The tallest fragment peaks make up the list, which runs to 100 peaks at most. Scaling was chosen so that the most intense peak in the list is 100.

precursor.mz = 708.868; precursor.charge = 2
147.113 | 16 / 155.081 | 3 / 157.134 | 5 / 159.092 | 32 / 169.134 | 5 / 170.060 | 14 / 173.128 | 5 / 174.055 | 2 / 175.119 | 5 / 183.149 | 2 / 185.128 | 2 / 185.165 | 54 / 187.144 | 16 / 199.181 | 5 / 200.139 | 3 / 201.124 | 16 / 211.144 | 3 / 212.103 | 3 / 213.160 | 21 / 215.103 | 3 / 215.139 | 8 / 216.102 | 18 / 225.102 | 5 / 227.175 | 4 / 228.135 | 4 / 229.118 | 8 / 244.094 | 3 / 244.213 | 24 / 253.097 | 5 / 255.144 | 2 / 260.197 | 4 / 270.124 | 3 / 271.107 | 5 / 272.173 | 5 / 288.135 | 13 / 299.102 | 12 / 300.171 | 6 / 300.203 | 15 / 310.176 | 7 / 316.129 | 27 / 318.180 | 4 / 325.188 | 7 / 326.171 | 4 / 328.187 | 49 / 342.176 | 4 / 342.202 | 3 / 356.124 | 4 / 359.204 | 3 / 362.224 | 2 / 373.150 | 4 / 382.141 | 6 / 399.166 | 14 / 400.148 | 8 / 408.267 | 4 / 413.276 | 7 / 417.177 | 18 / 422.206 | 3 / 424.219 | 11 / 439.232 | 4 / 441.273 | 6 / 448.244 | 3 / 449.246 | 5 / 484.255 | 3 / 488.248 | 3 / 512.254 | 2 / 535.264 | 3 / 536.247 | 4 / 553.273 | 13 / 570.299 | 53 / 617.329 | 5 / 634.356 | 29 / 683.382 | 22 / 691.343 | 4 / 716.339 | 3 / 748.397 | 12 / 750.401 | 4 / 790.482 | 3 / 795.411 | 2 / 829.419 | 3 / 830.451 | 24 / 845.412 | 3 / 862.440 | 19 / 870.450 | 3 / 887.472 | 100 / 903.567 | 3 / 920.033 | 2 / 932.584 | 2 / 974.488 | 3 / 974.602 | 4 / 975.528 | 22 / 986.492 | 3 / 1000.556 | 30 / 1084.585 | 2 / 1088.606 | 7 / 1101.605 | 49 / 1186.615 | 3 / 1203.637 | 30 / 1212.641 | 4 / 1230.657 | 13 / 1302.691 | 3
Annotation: y1 at 175.119 | y2 at 272.173 | y3 at 359.204 | y5 at 570.299 | y6 at 683.382 | y7 at 830.451 | y8 at 887.472 | y9 at 1000.556 | y10 at 1101.605 | y11 at 1230.657 | b2 at 316.129 | b3 at 417.177 | y2-NH3 at 255.144 | y3-NH3 at 342.176 | y5-NH3 at 553.273 | y8-NH3 at 870.450 | y10-NH3 at 1084.585 | y11-H2O at 1212.641 | b3-H2O at 399.166 | b4-H2O at 512.254 | b6-H2O at 716.339 | b7-H2O at 829.419 | a2 at 288.135 | internal LP-CO at 183.149 | internal TI-CO at 187.144 | internal LP at 211.144 | internal PN at 212.103 | internal TI at 215.139 | internal IGF at 318.180 | internal LPN at 325.188 | immonium W at 159.092
Matches:
1. WETIGFLPNSPR 99%
Mods: none
Formula: C66H97N17O18
Theoretical neutral mass: 1415.7197 Da
Intensity explained: 46%
Backbone bonds with an ion: 10 of 11
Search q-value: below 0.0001
Order not fixed by the main ion series: P8-N9
Probably co-isolated: IVDILNNPLNYK/2 at m/z 708.40, with y1 at 147.113 | b2 at 213.160 | y2 at 310.176 | b3 at 328.187 | y3 at 424.219 | b4 at 441.273 | y5 at 634.356 | y6 at 748.397 | y7 at 862.440 | y8 at 975.528 | y9 at 1088.606 | y10 at 1203.637

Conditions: The origin of the sample is Entamoeba histolytica HM-1:IMSS. The study asks which proteins bind the Rho small GTPase EhRacM, a negative regulator of macropinocytosis in Entamoeba histolytica. HA-tagged EhRacM and an empty HA vector (mock) were expressed in trophozoites, crosslinked, and immunoprecipitated with anti-HA. Three independent co-IP pairs were analysed by shotgun proteomics. Sample details: strain: HM-1:IMSS; material: trophozoites; genotype: empty vector (pEhEx-HA mock); treatment: DSP crosslinking; medium: BIS medium; extract: anti-HA co-immunoprecipitation eluate. Digestion enzyme: trypsin. The instrument used was Orbitrap Fusion Lumos.